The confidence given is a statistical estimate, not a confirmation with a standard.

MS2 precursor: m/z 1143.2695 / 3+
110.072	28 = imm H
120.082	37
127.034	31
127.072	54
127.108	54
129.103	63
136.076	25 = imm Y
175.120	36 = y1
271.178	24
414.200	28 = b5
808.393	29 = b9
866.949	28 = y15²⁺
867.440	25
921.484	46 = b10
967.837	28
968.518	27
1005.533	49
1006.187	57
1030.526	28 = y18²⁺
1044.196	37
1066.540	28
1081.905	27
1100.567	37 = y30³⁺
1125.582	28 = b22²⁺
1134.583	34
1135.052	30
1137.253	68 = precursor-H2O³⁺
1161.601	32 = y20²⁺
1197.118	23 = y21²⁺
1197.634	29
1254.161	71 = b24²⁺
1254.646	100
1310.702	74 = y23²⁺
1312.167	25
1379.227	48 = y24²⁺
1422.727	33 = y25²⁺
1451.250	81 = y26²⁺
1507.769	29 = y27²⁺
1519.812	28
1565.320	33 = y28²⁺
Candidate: GAGIDLGSHLNAYVVVEGLVREQEGSMLMQVR (0.90)
Modified residues: none
Monoisotopic mass: 3426.7388 Da
Error: +14.0 ppm
Cleavages seen: 15 of 31
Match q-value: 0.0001
From protein: Uncharacterized protein (DVU_0614, Q72EG4)
Residues: 43-74

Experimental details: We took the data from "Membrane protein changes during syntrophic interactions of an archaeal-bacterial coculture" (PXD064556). The study covers Nitratidesulfovibrio vulgaris str. Hildenborough and Methanococcus maripaludis S2. The protein sample was treated with trypsin for digestion. MS/MS on Orbitrap Exploris 480, fragmentation by HCD.